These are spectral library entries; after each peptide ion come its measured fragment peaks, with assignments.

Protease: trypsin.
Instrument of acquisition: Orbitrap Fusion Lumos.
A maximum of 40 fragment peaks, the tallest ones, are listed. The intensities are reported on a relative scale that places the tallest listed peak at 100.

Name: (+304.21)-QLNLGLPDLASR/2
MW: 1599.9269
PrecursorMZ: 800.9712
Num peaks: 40
226.81 31
226.83 42
230.17 9
305.21 17 tag ion
326.17 11 int(LPD)
405.28 9 a1
418.30 10
433.27 28 b1
434.26 11
446.27 49 y4
451.32 30
505.29 8
533.32 9
658.35 13 y6
660.40 12 b3
696.39 9
702.42 9
768.43 9
768.93 100
773.49 11 b4
792.46 15 precursor-NH3++
825.43 8
828.46 12 y8
830.51 21 b5
943.59 20 b6
954.47 23
1004.54 10
1055.58 12 y10
1104.63 12
1155.68 10
1168.67 18 y11
1182.59 14
1183.59 16
1375.72 27
1380.76 10
1381.74 21
1422.77 11
1439.80 84
1443.80 41
1445.82 40
ID confidence: 0.99

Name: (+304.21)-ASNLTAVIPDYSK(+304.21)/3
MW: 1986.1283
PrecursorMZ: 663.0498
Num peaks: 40
213.09 10
217.08 12
226.82 89
305.21 11 tag ion
345.71 10
378.71 25
387.19 9
387.23 98
396.23 17
400.70 10
418.30 11
422.75 38
449.23 43
451.32 74 y1
481.30 11
521.29 10
522.36 12
538.35 22 y2
548.37 14
577.33 24 b3
592.36 21
623.40 18
634.37 62
660.43 9
690.41 17 b4
701.41 26 y3
739.43 15
747.46 60
773.45 12 b5-H2O
791.46 12 b5
800.40 19
810.46 9
816.45 13 y4
844.48 11 b6-H2O
860.54 13
862.49 40 b6
897.45 100
913.50 49 y5
943.58 39
961.57 35 b7
ID confidence: 0.99

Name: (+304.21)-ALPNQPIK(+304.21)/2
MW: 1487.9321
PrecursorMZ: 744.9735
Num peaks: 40
226.82 26
230.17 9
305.21 10 tag ion
340.16 8 int(PNQ)
348.26 11 a1
376.25 82 b1
388.29 4
451.32 48 y1
453.24 4 int(LPNQ)
461.34 15 a2
489.34 100 b2
550.30 3 int(PNQPI)
564.40 6 y2
661.46 89 y3
696.40 3
700.43 15 b4
717.46 4
736.46 12 precursor-NH3++
772.49 14 y4-NH3
789.52 6 y4
800.50 8 a5
828.49 34 b5
839.48 6
845.49 3
846.49 4
903.56 6 y5
982.61 3
983.59 7 y6-NH3
1000.61 77 y6
1010.62 3
1038.63 8 b7
1113.69 12 y7
1156.16 3
1184.73 5
1239.74 3
1259.78 5
1310.77 3
1327.81 24
1331.81 15
1333.82 23
ID confidence: 0.99

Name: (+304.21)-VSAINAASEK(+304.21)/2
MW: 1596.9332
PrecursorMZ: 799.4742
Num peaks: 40
226.82 100
226.83 8
230.17 10
233.18 8
241.32 5
305.22 15 tag ion
312.57 5
376.29 12 a1
393.75 5
404.28 27 b1
451.32 42 y1
459.32 8
477.09 6
491.32 10 b2
503.31 30
562.36 22 b3
667.40 20 y3
675.44 18 b4
738.44 19 y4
745.48 7
764.38 6
781.45 6
789.48 12 b5
790.47 28 precursor-H2O++
793.79 7
809.47 7 y5
860.52 13 b6
923.52 19 y6
931.56 9 b7
1049.09 6
1077.62 52
1107.65 7 y8
1147.64 8 b9
1156.09 6
1194.67 16 y9
1255.25 5
1436.80 41
1440.81 10
1442.82 39
1566.53 6
ID confidence: 0.99